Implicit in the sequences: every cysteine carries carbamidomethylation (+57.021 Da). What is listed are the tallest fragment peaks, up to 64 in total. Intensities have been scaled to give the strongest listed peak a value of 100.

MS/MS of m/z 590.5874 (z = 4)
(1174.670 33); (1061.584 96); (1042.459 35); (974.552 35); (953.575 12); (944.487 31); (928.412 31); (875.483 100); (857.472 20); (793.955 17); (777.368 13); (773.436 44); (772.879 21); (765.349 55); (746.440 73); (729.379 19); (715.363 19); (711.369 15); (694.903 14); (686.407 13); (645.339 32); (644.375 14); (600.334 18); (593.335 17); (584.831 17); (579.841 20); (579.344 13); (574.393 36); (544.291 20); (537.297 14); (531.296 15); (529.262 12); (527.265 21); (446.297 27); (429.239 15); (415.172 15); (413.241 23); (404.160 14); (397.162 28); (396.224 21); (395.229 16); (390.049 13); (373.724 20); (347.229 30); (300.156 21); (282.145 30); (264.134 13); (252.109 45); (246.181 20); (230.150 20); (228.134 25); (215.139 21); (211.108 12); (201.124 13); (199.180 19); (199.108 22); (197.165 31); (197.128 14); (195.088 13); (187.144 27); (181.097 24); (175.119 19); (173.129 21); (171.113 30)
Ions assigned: 171.113 int IG, 173.129 int IS-CO, 181.097 int PT-H2O, 199.108 int PT, 201.124 int IS, 215.139 y4-NH3 2+, 230.150 int TK, 246.181 y2, 264.134 b5-NH3 2+, 282.145 int PTT-H2O, 300.156 int PTT, 347.229 y3, 373.724 y7 2+, 396.224 b4-NH3, 404.160 int GNMT, 413.241 int PTTI, 429.239 y8-H2O 2+, 446.297 y4, 527.265 b5-NH3, 531.296 y10 2+, 544.291 b5, 574.393 y5, 593.335 b11 2+, 644.375 y12 2+, 645.339 b6, 694.903 y13 2+, 746.440 y7, 773.436 b7, 793.955 y15 2+, 857.472 y8-H2O, 875.483 y8, 974.552 y9, 1061.584 y10, 1174.670 y11
What it could be:
* KIGNMTKPTTIISVEGDKVTVK (confidence 99%)
Matched intensity: 61%
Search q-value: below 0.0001
Protein's organism: Dicentrarchus labrax
Measured neutral mass: 2358.320 Da
Order not fixed by the main ion series: K1-M5, P8-T9, G16-D17, V21-K22

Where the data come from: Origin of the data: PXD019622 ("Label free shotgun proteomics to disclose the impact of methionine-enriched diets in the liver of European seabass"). The sample analysed here came from Dicentrarchus labrax. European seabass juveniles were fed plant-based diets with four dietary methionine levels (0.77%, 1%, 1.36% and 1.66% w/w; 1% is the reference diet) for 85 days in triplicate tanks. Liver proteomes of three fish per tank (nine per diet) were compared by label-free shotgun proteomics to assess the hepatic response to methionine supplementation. Sample conditions: material: liver; time: 85 days of feeding. Protease for the digest: trypsin. Data acquired on Q Exactive.